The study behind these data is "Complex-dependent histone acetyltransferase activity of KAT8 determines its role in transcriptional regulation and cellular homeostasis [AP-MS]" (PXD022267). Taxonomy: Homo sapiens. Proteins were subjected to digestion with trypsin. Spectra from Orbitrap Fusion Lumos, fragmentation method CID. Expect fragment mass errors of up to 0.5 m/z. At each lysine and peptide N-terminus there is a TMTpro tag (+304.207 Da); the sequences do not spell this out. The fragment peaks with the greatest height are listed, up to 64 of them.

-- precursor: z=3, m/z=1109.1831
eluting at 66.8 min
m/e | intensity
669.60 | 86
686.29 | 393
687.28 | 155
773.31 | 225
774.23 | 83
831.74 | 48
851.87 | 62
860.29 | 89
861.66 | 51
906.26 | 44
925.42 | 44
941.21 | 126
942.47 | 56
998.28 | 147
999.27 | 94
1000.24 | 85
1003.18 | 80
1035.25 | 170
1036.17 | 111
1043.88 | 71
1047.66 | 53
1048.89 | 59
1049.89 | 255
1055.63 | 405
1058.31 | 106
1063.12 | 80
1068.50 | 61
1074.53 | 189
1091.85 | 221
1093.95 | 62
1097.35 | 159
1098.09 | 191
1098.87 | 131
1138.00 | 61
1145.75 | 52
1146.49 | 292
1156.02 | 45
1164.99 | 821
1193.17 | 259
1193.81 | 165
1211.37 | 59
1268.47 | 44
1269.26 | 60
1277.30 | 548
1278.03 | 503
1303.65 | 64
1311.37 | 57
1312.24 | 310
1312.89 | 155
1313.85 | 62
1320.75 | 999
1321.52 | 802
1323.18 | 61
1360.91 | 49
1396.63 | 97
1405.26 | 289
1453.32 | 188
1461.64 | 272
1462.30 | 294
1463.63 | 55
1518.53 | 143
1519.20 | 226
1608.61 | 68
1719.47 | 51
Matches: {"EQAEGSEPTSGTEGPEHSVNGPASPALNQGS": "fairly confident, 90%"}
Modifications: only the fixed ones; Formula: C130[13C]7H214N38[15N]2O56; Calculated monoisotopic mass: 3324.5303 Da; Precursor error: -0.8 ppm; Intensity explained: 48%; Backbone bonds with an ion: 11 of 30; Neutral mass: 3324.527 Da; Residues whose order the peaks leave open: E1-S6, T9-E13, P15-S18, V19-N20, P22-A23, P25-N28, Q29-S31
Fragment ions:
- 686.29: y7
- 687.28: y7+i
- 773.31: y8
- 774.23: y8+i
- 831.74: y17²⁺
- 860.29: y18²⁺
- 906.26: b6
- 941.21: y10
- 998.28: y11
- 999.27: y11+i
- 1035.25: b7
- 1036.17: b7+i
- 1048.89: b18-H2O²⁺
- 1058.31: b18²⁺
- 1097.35: y23²⁺
- 1146.49: y24²⁺
- 1164.99: b20²⁺
- 1193.17: b21²⁺
- 1211.37: y13
- 1277.30: b23²⁺
- 1303.65: b10-NH3
- 1320.75: b24²⁺ or b10
- 1461.64: b12-NH3 or b27²⁺
- 1518.53: b28²⁺